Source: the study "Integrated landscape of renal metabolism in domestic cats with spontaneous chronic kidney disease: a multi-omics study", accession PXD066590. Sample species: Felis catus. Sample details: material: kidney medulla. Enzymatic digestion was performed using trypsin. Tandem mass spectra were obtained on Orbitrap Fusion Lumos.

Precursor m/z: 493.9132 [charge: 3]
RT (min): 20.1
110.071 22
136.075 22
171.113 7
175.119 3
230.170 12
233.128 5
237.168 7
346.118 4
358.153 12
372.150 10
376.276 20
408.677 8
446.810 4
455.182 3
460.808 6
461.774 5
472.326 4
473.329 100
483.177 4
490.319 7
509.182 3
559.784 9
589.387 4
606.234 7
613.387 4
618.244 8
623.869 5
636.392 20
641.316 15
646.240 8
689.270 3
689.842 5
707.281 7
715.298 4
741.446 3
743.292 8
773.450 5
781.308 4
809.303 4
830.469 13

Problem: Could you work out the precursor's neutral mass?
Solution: Neutral mass = 3 × (m/z − 1.00728) = 1478.718 Da.

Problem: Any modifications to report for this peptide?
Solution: Yep: carbamidomethylation on C4 and a TMT 6/10/11-plex tag on K10.

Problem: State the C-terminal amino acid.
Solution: It is lysine (K).

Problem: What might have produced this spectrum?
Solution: TPYC(cam)NAHYPK(tmt)
Chance of being right: 99%

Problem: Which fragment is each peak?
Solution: 110.071 [imm. H]; 136.075 [imm. Y]; 171.113 [a2]; 230.170 [cleaved tag]; 237.168 [y2^2]; 346.118 [int. C(cam)NA]; 376.276 [y1]; 473.329 [y2]; 483.177 [int. C(cam)NAH]; 509.182 [int. YC(cam)NA]; 559.784 [y7^2]; 606.234 [int. PYC(cam)NA]; 636.392 [y3]; 641.316 [y8^2]; 689.270 [b6-H2O]; 689.842 [y9^2]; 707.281 [b6]; 743.292 [int. PYC(cam)NAH]; 773.450 [y4]

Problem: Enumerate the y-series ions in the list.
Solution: y1, y2, y3, y4, y7, y8 and y9.

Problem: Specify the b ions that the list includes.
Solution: b6.

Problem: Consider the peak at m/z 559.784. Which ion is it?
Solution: The ion y7^2 gives the peak at m/z 559.784; it corresponds to the last 7 residues (CNAHYPK), charge 2+.

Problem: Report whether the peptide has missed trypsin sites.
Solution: There are none.